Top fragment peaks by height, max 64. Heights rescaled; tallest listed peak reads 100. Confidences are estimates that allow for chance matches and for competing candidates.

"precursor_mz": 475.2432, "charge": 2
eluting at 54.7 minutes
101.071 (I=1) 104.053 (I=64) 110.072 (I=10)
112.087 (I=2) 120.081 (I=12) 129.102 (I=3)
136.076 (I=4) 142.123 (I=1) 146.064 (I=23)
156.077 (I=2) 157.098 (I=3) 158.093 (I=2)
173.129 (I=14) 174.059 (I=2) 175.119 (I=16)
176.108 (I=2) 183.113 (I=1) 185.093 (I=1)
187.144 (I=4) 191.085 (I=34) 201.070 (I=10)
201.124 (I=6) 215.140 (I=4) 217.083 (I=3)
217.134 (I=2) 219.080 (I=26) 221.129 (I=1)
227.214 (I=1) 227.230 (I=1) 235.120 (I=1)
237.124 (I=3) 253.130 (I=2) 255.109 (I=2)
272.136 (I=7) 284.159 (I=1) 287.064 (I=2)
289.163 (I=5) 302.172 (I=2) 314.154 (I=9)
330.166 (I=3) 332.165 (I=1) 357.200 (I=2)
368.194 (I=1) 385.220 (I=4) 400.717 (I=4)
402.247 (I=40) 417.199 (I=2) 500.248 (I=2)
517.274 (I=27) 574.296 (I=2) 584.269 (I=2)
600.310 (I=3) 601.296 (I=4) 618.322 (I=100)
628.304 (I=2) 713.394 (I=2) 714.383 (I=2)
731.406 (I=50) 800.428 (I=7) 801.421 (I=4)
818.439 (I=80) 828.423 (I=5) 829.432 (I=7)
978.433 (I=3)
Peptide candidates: {"MSITDLNR": "secure, 99%"}
Modified residues: none | Elemental formula: C38H68N12O14S | Monoisotopic mass: 948.4699 Da | Error: +2.1 ppm | Matched intensity: 84% | From protein: Ribosomal protein L4 (rpl4, Q7ZW95) | Organism: Danio rerio | Residues whose order the peaks leave open: none
Peaks accounted for: 104.053 is imm(M), 112.087 is imm(R-NH3), 158.093 is y1-NH3, 173.129 is SI-CO internal, 175.119 is y1, 183.113 is SI-H2O internal, 187.144 is IT-CO internal, 191.085 is a2, 201.070 is b2-H2O, 201.124 is SI internal, 215.140 is IT internal, 217.083 is TD internal, 219.080 is b2, 272.136 is y2-NH3, 284.159 is SIT-H2O internal, 289.163 is y2, 302.172 is SIT internal, 314.154 is b3-H2O, 330.166 is ITD internal, 332.165 is b3, 357.200 is y6-H2O++, 385.220 is y3-NH3, 400.717 is y7-H2O++, 402.247 is y3, 417.199 is SITD internal, 500.248 is y4-NH3, 517.274 is y4, 600.310 is y5-H2O, 601.296 is y5-NH3, 618.322 is y5, 713.394 is y6-H2O, 714.383 is y6-NH3, 731.406 is y6, 800.428 is y7-H2O, 818.439 is y7

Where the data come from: This sample is of Danio rerio origin. Digestion enzyme: trypsin. Ion dissociation was performed by HCD.